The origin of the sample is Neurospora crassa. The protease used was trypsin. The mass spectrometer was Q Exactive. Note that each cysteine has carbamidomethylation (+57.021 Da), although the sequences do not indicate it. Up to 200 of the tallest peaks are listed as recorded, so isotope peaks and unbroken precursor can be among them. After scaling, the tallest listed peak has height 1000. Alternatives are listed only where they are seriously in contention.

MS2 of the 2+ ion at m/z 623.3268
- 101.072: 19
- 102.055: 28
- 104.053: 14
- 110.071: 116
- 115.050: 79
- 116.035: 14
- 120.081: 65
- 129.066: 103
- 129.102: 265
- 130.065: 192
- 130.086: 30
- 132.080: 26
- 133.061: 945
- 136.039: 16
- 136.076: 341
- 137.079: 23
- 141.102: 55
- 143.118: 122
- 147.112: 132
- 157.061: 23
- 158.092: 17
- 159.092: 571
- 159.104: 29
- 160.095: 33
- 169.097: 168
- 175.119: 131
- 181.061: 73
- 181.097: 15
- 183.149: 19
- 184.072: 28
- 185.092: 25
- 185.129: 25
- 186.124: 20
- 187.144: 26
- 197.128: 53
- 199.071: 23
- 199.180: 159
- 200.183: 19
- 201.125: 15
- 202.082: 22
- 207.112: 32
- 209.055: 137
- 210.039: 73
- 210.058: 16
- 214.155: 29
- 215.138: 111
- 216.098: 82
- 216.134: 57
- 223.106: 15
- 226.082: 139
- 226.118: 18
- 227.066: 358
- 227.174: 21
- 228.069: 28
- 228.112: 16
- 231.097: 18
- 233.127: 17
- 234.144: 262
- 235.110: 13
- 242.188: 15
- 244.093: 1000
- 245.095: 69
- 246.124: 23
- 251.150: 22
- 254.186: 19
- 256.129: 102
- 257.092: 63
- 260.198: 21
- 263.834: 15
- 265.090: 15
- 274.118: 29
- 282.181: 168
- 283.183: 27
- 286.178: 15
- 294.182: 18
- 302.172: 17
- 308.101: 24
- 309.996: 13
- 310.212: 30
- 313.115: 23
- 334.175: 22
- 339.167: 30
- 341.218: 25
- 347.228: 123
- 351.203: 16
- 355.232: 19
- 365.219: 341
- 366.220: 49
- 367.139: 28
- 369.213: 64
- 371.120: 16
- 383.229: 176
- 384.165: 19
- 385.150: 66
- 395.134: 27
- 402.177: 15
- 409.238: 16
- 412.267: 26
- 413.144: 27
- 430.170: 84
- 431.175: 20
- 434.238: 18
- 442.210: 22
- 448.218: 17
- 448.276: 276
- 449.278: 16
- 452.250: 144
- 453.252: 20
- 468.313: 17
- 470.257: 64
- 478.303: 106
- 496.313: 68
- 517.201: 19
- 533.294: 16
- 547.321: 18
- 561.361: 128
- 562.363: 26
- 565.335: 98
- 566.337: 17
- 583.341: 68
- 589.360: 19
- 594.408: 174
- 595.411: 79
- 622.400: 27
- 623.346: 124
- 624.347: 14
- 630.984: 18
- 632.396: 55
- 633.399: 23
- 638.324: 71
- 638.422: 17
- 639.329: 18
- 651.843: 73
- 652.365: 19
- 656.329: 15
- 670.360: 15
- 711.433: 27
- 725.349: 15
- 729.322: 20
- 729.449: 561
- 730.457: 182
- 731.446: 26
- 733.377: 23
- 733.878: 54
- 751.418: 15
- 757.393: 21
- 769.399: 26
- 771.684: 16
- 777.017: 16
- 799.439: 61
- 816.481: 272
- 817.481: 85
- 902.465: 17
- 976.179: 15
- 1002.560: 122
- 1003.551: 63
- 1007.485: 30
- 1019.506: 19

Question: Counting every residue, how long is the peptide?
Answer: Number of residues: 11.

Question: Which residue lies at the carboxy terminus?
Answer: Lysine, written K.

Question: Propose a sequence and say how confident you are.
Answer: DQWSPALTISK
Posterior probability: 0.99
Runners-up: none

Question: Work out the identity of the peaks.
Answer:
  244.093 b2
  159.092 immonium W
  729.449 y7
  227.066 b2-17
  448.276 y4
  816.481 y8
  129.102 y1-18
  234.144 y2
  730.457 y7 isotope
  383.229 int PALT
  169.097 int PA
  282.181 int PAL
  226.082 b2-18
  147.112 y1
  561.361 y5
  347.228 y3
  1002.560 y9
  215.138 int LT
  256.129 int SPA
  817.481 y8 isotope
  430.170 b3
  216.098 a2
  245.095 b2 isotope
  496.313 int PALTI
  583.341 int PALTIS
  369.213 int SPAL
  216.134 y2-18
  632.396 y6
  141.102 int PA-28
  197.128 int LT-18
  160.095 immonium W isotope
  130.086 y1-17
  274.118 int WS
  228.069 b2-17 isotope
  711.433 y7-18
  283.183 int PAL isotope
  413.144 b3-17
  562.363 y5 isotope
  187.144 int LT-28
  185.092 int SP
  185.129 int AL
  246.124 int WS-28
  633.399 y6 isotope
  442.210 int WSPA
  431.175 b3 isotope
  517.201 b4
  101.072 immonium Q
  302.172 int TIS
  449.278 y4 isotope
  201.125 int IS
  286.178 int ALT
  402.177 a3

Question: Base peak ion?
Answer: m/z 244.093 is b2: the first 2 residues (DQ), charge 1+.

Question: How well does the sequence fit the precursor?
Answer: Calculated m/z 623.3273 implies an error of -0.8 ppm.

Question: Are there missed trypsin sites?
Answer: No site was missed.